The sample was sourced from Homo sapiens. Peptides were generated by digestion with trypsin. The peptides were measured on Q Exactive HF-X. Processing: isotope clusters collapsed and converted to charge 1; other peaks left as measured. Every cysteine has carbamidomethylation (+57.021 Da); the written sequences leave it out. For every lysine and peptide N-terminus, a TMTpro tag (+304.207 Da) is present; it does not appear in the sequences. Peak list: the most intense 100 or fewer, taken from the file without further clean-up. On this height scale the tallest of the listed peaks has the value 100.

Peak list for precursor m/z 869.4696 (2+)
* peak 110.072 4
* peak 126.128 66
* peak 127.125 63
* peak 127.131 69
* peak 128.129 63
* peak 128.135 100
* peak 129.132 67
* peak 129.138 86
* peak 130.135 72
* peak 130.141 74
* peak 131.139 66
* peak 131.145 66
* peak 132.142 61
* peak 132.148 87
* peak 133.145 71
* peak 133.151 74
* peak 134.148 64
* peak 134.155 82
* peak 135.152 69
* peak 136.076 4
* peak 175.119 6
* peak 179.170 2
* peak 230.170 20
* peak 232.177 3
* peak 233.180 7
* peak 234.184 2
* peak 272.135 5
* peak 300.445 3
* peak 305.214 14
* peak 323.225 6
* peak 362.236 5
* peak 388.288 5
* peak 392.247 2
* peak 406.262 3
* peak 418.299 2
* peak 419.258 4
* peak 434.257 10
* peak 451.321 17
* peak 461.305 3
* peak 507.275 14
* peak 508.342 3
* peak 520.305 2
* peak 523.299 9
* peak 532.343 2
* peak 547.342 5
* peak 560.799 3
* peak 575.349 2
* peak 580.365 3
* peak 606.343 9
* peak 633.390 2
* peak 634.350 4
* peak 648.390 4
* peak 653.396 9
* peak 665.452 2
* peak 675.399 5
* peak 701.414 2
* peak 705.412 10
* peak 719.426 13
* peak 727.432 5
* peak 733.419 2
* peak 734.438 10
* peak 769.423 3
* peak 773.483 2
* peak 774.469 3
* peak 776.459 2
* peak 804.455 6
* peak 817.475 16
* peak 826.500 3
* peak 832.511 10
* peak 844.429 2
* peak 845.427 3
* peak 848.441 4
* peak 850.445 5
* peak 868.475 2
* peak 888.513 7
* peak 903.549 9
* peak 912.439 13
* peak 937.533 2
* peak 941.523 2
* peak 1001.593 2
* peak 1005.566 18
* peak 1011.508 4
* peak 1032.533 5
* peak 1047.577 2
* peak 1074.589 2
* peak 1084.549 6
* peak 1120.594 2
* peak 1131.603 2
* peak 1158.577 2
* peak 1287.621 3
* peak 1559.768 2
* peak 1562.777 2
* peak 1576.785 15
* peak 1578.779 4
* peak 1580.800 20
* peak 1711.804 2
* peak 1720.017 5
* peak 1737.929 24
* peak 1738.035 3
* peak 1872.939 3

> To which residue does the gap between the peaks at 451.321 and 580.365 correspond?
Difference 129.044, in line with glutamate (E) (residue mass 129.043).

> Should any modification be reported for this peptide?
Negative.

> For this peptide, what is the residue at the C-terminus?
Lysine (K).

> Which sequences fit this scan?
* NTNYDVFEK (almost certain, 99%)

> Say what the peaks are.
128.135: reporter, 132.148: reporter, 129.138: reporter, 134.155: reporter, 130.141: reporter, 133.151: reporter, 130.135: reporter, 133.145: reporter, 135.152: reporter, 127.131: reporter, 129.132: reporter, 131.139: reporter, 126.128: reporter, 131.145: reporter, 134.148: reporter, 128.129: reporter, 127.125: reporter, 132.142: reporter, 1737.929: parent, 451.321: y(1), 305.214: cleaved tag, 912.439: b(5), 727.432: y(3), 1011.508: b(6), 136.076: immonium Y, 634.350: b(3), 419.258: b(1), 580.365: y(2), 1287.621: b(8), 826.500: y(4), 520.305: b(2), 1158.577: b(7), 941.523: y(5)

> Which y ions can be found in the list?
y1, y2, y3, y4 and y5.

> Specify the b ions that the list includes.
b1, b2, b3, b5, b6, b7 and b8.